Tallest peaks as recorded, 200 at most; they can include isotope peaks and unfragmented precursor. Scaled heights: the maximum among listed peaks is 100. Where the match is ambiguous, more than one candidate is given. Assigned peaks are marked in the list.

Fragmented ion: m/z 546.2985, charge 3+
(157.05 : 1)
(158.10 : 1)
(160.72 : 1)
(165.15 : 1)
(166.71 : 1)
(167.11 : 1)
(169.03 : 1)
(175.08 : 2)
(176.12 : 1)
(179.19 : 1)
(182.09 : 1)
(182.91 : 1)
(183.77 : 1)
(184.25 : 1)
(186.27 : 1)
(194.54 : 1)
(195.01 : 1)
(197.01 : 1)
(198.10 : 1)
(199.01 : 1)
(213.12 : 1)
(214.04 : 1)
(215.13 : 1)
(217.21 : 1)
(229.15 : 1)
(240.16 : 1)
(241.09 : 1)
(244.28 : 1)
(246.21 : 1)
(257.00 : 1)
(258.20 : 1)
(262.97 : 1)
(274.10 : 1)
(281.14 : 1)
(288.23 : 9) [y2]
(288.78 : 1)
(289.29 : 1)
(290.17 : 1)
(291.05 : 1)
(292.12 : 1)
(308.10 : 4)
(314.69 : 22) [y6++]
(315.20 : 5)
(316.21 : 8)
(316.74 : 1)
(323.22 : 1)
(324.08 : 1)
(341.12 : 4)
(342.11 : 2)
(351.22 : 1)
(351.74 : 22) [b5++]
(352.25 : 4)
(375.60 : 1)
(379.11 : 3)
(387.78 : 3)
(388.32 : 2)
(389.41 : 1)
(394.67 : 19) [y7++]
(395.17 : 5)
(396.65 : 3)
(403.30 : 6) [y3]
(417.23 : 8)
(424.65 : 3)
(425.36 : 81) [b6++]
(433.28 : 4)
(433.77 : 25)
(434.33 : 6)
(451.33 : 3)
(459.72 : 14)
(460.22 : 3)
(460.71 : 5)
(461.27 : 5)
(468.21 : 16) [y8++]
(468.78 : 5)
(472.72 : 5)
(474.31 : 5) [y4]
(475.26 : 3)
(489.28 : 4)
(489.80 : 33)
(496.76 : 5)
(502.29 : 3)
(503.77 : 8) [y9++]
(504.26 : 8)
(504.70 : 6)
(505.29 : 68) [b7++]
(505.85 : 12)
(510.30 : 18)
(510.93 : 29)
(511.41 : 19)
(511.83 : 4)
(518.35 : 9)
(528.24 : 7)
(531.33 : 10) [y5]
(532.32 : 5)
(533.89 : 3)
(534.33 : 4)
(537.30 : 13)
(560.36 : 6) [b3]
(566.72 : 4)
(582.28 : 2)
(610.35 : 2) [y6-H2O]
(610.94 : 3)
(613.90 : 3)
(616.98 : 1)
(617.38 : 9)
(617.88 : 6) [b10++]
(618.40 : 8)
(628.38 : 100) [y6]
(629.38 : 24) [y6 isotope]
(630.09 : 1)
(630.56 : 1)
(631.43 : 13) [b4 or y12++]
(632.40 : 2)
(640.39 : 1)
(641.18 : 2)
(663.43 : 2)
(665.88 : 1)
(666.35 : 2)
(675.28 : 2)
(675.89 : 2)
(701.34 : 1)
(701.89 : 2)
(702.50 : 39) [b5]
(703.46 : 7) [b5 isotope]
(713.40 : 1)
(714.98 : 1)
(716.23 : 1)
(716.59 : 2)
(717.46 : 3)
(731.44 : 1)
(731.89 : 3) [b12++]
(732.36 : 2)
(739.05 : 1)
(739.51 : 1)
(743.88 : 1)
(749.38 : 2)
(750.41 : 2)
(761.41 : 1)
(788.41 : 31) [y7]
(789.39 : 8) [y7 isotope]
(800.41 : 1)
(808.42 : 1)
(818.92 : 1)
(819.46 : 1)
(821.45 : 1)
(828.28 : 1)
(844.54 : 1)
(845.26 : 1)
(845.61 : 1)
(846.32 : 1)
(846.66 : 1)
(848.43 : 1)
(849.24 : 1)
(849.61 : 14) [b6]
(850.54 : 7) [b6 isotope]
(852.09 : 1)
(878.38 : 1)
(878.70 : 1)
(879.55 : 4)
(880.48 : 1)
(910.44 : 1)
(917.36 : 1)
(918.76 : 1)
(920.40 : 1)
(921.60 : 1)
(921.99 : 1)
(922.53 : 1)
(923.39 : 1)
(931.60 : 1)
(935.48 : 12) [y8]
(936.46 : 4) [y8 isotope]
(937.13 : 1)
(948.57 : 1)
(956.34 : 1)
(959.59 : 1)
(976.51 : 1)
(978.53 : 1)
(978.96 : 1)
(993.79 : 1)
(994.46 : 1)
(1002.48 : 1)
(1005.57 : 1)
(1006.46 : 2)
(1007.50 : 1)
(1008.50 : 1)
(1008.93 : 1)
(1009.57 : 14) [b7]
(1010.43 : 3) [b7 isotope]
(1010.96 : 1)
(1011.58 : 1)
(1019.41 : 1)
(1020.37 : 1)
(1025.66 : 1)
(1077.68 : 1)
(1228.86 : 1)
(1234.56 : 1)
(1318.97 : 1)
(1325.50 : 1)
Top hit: (tmtpro)-AALAAFC(cam)PGADLR
Est. probability: 0.99
Close rivals: none found
PTMs: a TMTpro tag on the N-terminus and carbamidomethylation on C7; Formula: C66[13C]7H118N18[15N]2O20S; Explained intensity: 57%; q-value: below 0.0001; Neutral mass: 1635.874 Da; Residues the ladder does not order: A1-L3

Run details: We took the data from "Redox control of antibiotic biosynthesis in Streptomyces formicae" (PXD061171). Derived from Streptomyces formicae. The sample: material: whole-cell biomass; medium: SFM agar; time: 5 days growth. The proteins had been digested by trypsin. Tandem mass spectra were obtained on Orbitrap Eclipse by means of CID fragmentation. Expect fragment mass errors of up to 0.5 m/z.